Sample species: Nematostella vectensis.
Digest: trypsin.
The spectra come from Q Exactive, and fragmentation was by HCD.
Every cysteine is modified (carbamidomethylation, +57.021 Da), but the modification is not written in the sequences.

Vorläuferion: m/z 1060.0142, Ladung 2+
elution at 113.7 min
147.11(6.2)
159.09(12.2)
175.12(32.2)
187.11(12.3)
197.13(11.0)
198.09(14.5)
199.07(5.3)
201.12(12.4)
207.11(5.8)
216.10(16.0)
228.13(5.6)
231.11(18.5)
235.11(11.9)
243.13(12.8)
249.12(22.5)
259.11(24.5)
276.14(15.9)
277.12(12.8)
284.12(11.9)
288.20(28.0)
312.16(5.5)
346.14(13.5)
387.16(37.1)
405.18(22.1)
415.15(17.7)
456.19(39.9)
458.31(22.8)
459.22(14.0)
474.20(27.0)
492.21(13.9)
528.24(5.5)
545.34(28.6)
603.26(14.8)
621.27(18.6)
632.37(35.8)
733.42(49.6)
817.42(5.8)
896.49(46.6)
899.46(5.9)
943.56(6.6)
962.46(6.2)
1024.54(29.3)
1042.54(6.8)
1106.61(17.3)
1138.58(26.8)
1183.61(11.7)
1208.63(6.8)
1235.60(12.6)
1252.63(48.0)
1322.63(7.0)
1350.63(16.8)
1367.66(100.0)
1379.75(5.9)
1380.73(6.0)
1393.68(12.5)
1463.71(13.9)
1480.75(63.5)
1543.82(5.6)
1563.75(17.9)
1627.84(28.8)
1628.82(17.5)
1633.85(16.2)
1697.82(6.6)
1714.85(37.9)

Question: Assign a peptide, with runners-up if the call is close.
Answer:
- EFQSFLDNNQYTSSGILR (0.99)

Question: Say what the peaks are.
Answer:
175.12 → y(1)
198.09 → internal QS-H2O
207.11 → internal SF-CO
216.10 → internal QS
235.11 → internal SF
249.12 → a(2)
259.11 → b(2)-H2O
276.14 → internal FQ
277.12 → b(2)
288.20 → y(2)
387.16 → b(3)-H2O
405.18 → b(3)
458.31 → y(4)
474.20 → b(4)-H2O
492.21 → b(4)
545.34 → y(5)
621.27 → b(5)-H2O
632.37 → y(6)
733.42 → y(7)
896.49 → y(8)
1024.54 → y(9)
1138.58 → y(10)
1235.60 → y(11)-NH3
1252.63 → y(11)
1350.63 → y(12)-NH3
1367.66 → y(12)
1463.71 → y(13)-NH3
1480.75 → y(13)
1697.82 → y(15)-NH3
1714.85 → y(15)

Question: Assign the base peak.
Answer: Peak m/z 1367.66 -> y(12): the last 12 residues (DNNQYTSSGILR), charge 1+.